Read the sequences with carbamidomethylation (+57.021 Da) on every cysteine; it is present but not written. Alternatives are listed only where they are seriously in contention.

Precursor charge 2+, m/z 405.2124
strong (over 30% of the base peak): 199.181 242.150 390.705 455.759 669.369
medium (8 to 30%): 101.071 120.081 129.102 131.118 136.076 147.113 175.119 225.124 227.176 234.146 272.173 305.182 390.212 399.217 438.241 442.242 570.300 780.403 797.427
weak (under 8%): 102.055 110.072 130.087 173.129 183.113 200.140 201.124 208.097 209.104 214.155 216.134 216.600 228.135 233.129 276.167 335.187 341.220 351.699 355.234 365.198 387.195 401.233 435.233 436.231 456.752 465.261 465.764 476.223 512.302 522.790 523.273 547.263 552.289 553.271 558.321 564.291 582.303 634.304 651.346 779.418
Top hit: KSTMGASK, probability 0.90
PTMs: none
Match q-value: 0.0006
Stretches of unproven order: K1-S2, T3-G5
Assignments: 147.113 is y1 | 234.146 is y2 | 305.182 is y3 | 216.134 is b2 | 129.102 is y1-H2O | 130.087 is y1-NH3 | 476.223 is y5-NH3

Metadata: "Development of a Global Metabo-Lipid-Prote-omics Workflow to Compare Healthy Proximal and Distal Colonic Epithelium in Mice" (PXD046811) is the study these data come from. The sample analysed here came from Mus musculus. Recorded for this sample: genotype: wild type; health: healthy. The protein sample was treated with trypsin for digestion. Fragmentation by HCD; spectra measured on Q Exactive HF-X.